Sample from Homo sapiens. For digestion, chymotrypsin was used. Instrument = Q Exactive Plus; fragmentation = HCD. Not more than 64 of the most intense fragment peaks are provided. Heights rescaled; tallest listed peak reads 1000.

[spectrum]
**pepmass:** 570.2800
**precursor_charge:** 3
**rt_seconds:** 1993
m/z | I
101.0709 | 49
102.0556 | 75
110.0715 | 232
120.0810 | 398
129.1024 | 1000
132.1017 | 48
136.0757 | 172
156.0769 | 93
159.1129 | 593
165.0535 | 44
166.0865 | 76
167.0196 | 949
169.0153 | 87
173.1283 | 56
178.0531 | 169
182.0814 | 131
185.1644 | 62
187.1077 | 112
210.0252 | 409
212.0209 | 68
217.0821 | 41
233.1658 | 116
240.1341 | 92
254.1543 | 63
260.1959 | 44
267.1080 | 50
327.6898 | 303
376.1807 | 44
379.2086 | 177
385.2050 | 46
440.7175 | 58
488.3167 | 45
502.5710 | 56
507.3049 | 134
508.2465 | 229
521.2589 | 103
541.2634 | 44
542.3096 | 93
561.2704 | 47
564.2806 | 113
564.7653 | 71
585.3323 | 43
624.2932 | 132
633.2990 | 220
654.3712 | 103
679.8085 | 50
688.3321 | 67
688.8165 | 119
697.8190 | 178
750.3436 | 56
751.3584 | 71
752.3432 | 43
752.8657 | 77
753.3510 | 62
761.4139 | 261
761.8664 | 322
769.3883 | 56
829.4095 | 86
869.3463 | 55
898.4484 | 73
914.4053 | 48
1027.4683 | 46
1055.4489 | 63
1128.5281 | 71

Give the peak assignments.
y1 = 166.0865, y3 = 379.2086, y4 = 507.3049, y4^2 = 254.1543, y5 = 654.3712, y5^2 = 327.6898, y6 = 769.3883, y6^2 = 385.2050, y7 = 898.4484, y8 = 1027.4683, y9 = 1128.5281, y9^2 = 564.7653, y10^2 = 633.2990, y11^2 = 697.8190, y12^2 = 761.8664, y12^3 = 508.2465, b2 = 187.1077, b9 = 1055.4489, y7-H2O^2 = 440.7175, y10-H2O^2 = 624.2932, y11-H2O^2 = 688.8165, y12-H2O^2 = 752.8657, y12-NH3^2 = 753.3510, a2 = 159.1129, precursor-H2O^3 = 564.2806, internal EH = 267.1080, immonium E = 102.0556, immonium H = 110.0715, immonium F = 120.0810

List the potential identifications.
SVKEHTEEDFKGRF
Posterior probability: 99%